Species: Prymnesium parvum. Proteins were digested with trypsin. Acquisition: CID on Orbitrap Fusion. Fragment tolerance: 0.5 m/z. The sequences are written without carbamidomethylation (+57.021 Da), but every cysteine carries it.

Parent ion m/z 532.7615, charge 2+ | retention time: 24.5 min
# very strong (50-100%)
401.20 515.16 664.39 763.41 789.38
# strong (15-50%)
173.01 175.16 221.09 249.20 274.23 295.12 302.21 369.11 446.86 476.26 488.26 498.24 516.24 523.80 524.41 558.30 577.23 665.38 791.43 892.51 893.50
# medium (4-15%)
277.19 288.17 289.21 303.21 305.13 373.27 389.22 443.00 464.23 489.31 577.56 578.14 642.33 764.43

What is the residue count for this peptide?
A total of 10 residues.

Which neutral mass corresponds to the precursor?
Neutral mass: 1063.508 Da; formula: (m/z − 1.00728) × 2.

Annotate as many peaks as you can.
y1+ +R (175.16); y2+ +V (274.23); y3+ +D (389.22); y4+ +S (476.26); y5+ +T (577.23); y5++ (289.21); y6+ +S (664.39); y7+ +V (763.41); y8+ +E (892.51); y8++ (446.86); b2+ +TA (173.01); b3+ +E (302.21); b4+ +V (401.20); b5+ +S (488.26); b8+ +TSD (791.43); a4+ (373.27); prec-H2O++ (523.80); y6+ 13C (665.38); y7+ 13C (764.43); y8+ 13C (893.50)

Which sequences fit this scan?
TAEVSTSDVR
Confidence in the match: 0.99

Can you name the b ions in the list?
b2, b3, b4, b5 and b8.

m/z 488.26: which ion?
m/z 488.26 corresponds to b5+, i.e. the first 5 residues (TAEVS), charge 1+.